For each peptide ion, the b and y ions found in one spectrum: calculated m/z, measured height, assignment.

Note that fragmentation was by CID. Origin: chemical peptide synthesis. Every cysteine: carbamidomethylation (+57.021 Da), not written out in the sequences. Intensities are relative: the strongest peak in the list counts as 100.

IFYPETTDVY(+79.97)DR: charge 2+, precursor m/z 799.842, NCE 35
• 261.1598 — 10 b2
• 424.2231 — 15 b3
• 424.6629 — 3 y6^2
• 475.1868 — 2 y7^2
• 521.2758 — 2 b4
• 533.1755 — 6 y3
• 539.7081 — 2 y8^2
• 588.2344 — 51 y9^2
• 632.2440 — 7 y4
• 650.3184 — 3 b5
• 669.7661 — 77 y10^2
• 743.3003 — 15 y11^2
• 747.2709 — 16 y5
• 751.3661 — 11 b6
• 848.3186 — 7 y6
• 852.4138 — 3 b7
• 949.3663 — 8 y7
• 967.4407 — 2 b8
• 1066.5092 — 4 b9
• 1078.4088 — 4 y8
• 1175.4617 — 100 y9
• 1338.5249 — 11 y10
• 1424.5658 — 3 b11

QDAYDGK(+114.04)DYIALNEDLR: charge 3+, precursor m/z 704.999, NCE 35
• 244.0928 — 5 b2
• 288.2030 — 29 y2
• 315.1299 — 4 b3
• 380.2034 — 4 y6^2
• 403.2299 — 8 y3
• 415.7220 — 7 y7^2
• 446.6934 — 1 b7^2
• 472.2640 — 8 y8^2
• 478.1932 — 6 b4
• 504.2069 — 2 b8^2
• 532.2725 — 20 y4
• 553.7957 — 5 y9^2
• 585.7385 — 4 b9^2
• 593.2202 — 6 b5
• 611.3091 — 4 y10^2
• 642.2806 — 23 b10^2
• 646.3155 — 79 y5
• 650.2416 — 3 b6
• 677.7991 — 25 b11^2
• 732.3781 — 2 y11^2
• 734.3412 — 10 b12^2
• 759.3995 — 62 y6
• 760.8888 — 23 y12^2
• 791.3626 — 4 b13^2
• 818.4023 — 18 y13^2
• 830.4366 — 100 y7
• 855.8839 — 6 b14^2
• 892.3795 — 5 b7
• 899.9340 — 15 y14^2
• 913.3974 — 12 b15^2
• 935.4525 — 21 y15^2
• 943.5208 — 21 y8
• 969.9395 — 5 b16^2
• 992.9660 — 4 y16^2
• 1007.4065 — 2 b8
• 1106.5841 — 4 y9
• 1170.4698 — 3 b9
• 1221.6110 — 2 y10
• 1283.5538 — 2 b10
• 1354.5909 — 1 b11
• 1467.6750 — 2 b12

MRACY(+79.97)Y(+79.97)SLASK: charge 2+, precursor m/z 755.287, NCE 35
• 234.1448 — 15 y2
• 253.1527 — 2 y5^2
• 288.1489 — 26 b2
• 305.1819 — 22 y3
• 359.1860 — 14 b3
• 381.6268 — 2 b5^2
• 418.2660 — 9 y4
• 496.1823 — 7 y7^2
• 503.1416 — 9 b6^2
• 505.2980 — 11 y5
• 519.2166 — 5 b4
• 546.6577 — 8 b7^2
• 576.1976 — 9 y8^2
• 603.1996 — 15 b8^2
• 611.7162 — 2 y9^2
• 638.7182 — 8 b9^2
• 682.2343 — 22 b10^2
• 689.7667 — 24 y10^2
• 748.3277 — 4 y6
• 762.2463 — 5 b5
• 991.3574 — 7 y7
• 1005.2759 — 9 b6
• 1092.3080 — 15 b7
• 1151.3881 — 10 y8
• 1205.3921 — 43 b8
• 1222.4252 — 58 y9
• 1276.4292 — 100 b9
• 1363.4612 — 11 b10

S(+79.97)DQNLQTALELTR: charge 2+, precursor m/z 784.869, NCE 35
• 276.1666 — 13 y2
• 389.2507 — 44 y3
• 411.0912 — 6 b3
• 466.2640 — 2 y8^2
• 518.2933 — 100 y4
• 522.8060 — 11 y9^2
• 525.1341 — 9 b4
• 579.8275 — 4 y10^2
• 631.3774 — 66 y5
• 638.2181 — 65 b5
• 643.8568 — 14 y11^2
• 701.3702 — 3 y12^2
• 702.4145 — 41 y6
• 766.2767 — 41 b6
• 803.4622 — 86 y7
• 867.3244 — 6 b7
• 931.5208 — 73 y8
• 938.3615 — 7 b8
• 1044.6047 — 30 y9
• 1051.4456 — 6 b9
• 1158.6477 — 33 y10
• 1180.4882 — 10 b10
• 1293.5723 — 7 b11
• 1394.6199 — 7 b12

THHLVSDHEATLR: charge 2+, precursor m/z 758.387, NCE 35
• 239.1139 — 5 b2
• 338.1823 — 1 b6^2
• 376.1728 — 10 b3
• 389.2507 — 2 y3
• 460.2878 — 4 y4
• 489.2568 — 9 b4
• 514.2620 — 2 y9^2
• 570.8040 — 4 y10^2
• 588.3253 — 11 b5
• 589.3304 — 6 y5
• 639.3335 — 100 y11^2
• 675.3573 — 2 b6
• 707.8629 — 8 y12^2
• 726.3893 — 59 y6
• 790.3842 — 9 b7
• 841.4163 — 4 y7
• 927.4431 — 2 b8
• 928.4483 — 31 y8
• 1027.5167 — 34 y9
• 1056.4857 — 2 b9
• 1127.5228 — 4 b10
• 1140.6007 — 28 y10
• 1277.6597 — 18 y11
• 1341.6545 — 4 b12

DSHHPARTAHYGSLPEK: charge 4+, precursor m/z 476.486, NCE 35
• 147.1128 — 6 y1
• 187.1077 — 1 y3^2
• 203.0663 — 3 b2
• 243.6497 — 1 y4^2
• 276.1554 — 5 y2
• 301.4791 — 2 b8^3
• 323.1406 — 3 b6^2
• 325.1581 — 1 b9^3
• 334.5065 — 1 y9^3
• 340.1252 — 11 b3
• 368.1891 — 2 y10^3
• 370.8445 — 21 b10^3
• 373.2082 — 21 y3
• 397.2082 — 41 y7^2
• 401.1912 — 3 b7^2
• 420.2228 — 2 y11^3
• 425.1989 — 8 b11^3
• 444.2060 — 44 b12^3
• 451.7150 — 5 b8^2
• 465.7376 — 19 y8^2
• 486.2922 — 4 y4
• 487.2336 — 6 b9^2
• 501.2562 — 10 y9^2
• 510.9114 — 13 b14^3
• 521.9391 — 100 y14^3
• 543.2623 — 7 b15^3
• 551.7800 — 4 y10^2
• 555.7630 — 56 b10^2
• 567.6254 — 22 y15^3
• 573.3243 — 20 y5
• 574.2368 — 6 b5
• 586.2765 — 26 b16^3
• 596.6360 — 7 y16^3
• 629.8306 — 3 y11^2
• 630.3457 — 42 y6
• 637.2947 — 2 b11^2
• 665.3491 — 6 y12^2
• 665.8054 — 3 b12^2
• 709.3214 — 16 b13^2
• 713.8755 — 18 y13^2
• 765.8635 — 33 b14^2
• 782.4050 — 1 y14^2
• 793.4091 — 11 y7
• 973.4598 — 3 b9

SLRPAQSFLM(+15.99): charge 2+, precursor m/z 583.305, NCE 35
• 166.0532 — 7 y1
• 201.1234 — 2 b2
• 279.1373 — 40 y2
• 357.2245 — 70 b3
• 426.2057 — 18 y3
• 444.2403 — 7 b8^2
• 454.2773 — 5 b4
• 483.2473 — 16 y8^2
• 500.7823 — 52 b9^2
• 513.2377 — 34 y4
• 525.3143 — 15 b5
• 539.7893 — 3 y9^2
• 641.2963 — 8 y5
• 653.3729 — 50 b6
• 712.3334 — 2 y6
• 740.4050 — 20 b7
• 809.3862 — 69 y7
• 887.4734 — 59 b8
• 965.4873 — 10 y8
• 1000.5574 — 100 b9

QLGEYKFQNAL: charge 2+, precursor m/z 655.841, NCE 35
• 203.1390 — 3 y2
• 242.1499 — 8 b2
• 299.1714 — 3 b3
• 317.1819 — 6 y3
• 428.2140 — 9 b4
• 433.7240 — 3 b7^2
• 445.2405 — 5 y4
• 497.7533 — 2 b8^2
• 535.2693 — 3 y9^2
• 554.7747 — 12 b9^2
• 590.2933 — 100 b10^2
• 591.2773 — 23 b5
• 592.3090 — 17 y5
• 719.3723 — 5 b6
• 720.4039 — 18 y6
• 866.4407 — 17 b7
• 883.4672 — 30 y7
• 994.4993 — 12 b8
• 1012.5098 — 3 y8
• 1069.5312 — 35 y9
• 1108.5422 — 3 b9

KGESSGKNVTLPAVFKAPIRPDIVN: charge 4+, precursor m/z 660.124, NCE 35
• 315.1663 — 1 b3
• 444.2327 — 6 b9^2
• 462.2691 — 1 y8^2
• 489.2303 — 2 b5
• 494.7565 — 3 b10^2
• 497.7876 — 3 y9^2
• 512.9681 — 2 y14^3
• 546.2518 — 2 b6
• 551.2986 — 8 b11^2
• 557.2930 — 1 y5
• 561.8351 — 2 y10^2
• 572.3210 — 12 b17^3
• 635.3435 — 4 b13^2
• 642.3667 — 2 b19^3
• 674.3468 — 10 b7
• 684.8777 — 11 b14^2
• 694.4004 — 3 b20^3
• 758.4119 — 17 b15^2
• 765.0936 — 11 b22^3
• 768.9485 — 35 y14^2
• 775.1093 — 3 y22^3
• 788.3897 — 1 b8
• 802.7883 — 13 b23^3
• 818.1235 — 2 y23^3
• 822.4594 — 6 b16^2
• 825.4905 — 10 y15^2
• 826.4781 — 9 y7
• 835.8111 — 100 b24^3
• 837.1306 — 35 y24^3
• 857.9780 — 7 b17^2
• 876.0143 — 36 y16^2
• 887.4581 — 1 b9
• 906.5043 — 4 b18^2
• 923.5309 — 26 y8
• 925.5486 — 13 y17^2
• 982.5700 — 6 y18^2
• 994.5680 — 9 y9
• 1101.5898 — 4 b11
• 1122.6630 — 1 y10

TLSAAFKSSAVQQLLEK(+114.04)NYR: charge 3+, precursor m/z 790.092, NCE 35
• 302.1711 — 2 b3
• 338.1823 — 9 y2
• 347.6852 — 1 y4^2
• 360.2080 — 2 b7^2
• 373.2082 — 4 b4
• 403.7240 — 5 b8^2
• 412.2065 — 3 y5^2
• 444.2453 — 6 b5
• 447.2400 — 2 b9^2
• 452.2252 — 35 y3
• 468.7485 — 16 y6^2
• 525.2905 — 12 y7^2
• 532.2928 — 8 b11^2
• 589.3198 — 11 y8^2
• 591.3137 — 14 b6
• 596.3220 — 14 b12^2
• 653.3491 — 10 y9^2
• 660.3513 — 37 b13^2
• 694.3631 — 70 y4
• 702.8834 — 15 y10^2
• 716.8934 — 55 b14^2
• 719.4086 — 70 b7
• 738.4019 — 13 y11^2
• 773.4354 — 36 b15^2
• 781.9179 — 25 y12^2
• 806.4407 — 13 b8
• 823.4057 — 94 y5
• 825.4339 — 20 y13^2
• 889.4814 — 20 y14^2
• 893.4727 — 12 b9
• 936.4897 — 100 y6
• 959.0256 — 11 b17^2
• 963.0156 — 34 y15^2
• 964.5098 — 15 b10
• 998.5342 — 22 y16^2
• 1016.0471 — 12 b18^2
• 1034.0527 — 14 y17^2
• 1049.5739 — 37 y7
• 1063.5782 — 35 b11
• 1077.5687 — 59 y18^2
• 1097.5787 — 25 b19^2
• 1134.1107 — 7 y19^2
• 1177.6324 — 20 y8
• 1191.6368 — 13 b12
• 1305.6909 — 5 y9
• 1319.6954 — 9 b13
• 1404.7594 — 2 y10
• 1432.7794 — 12 b14
• 1545.8635 — 3 b15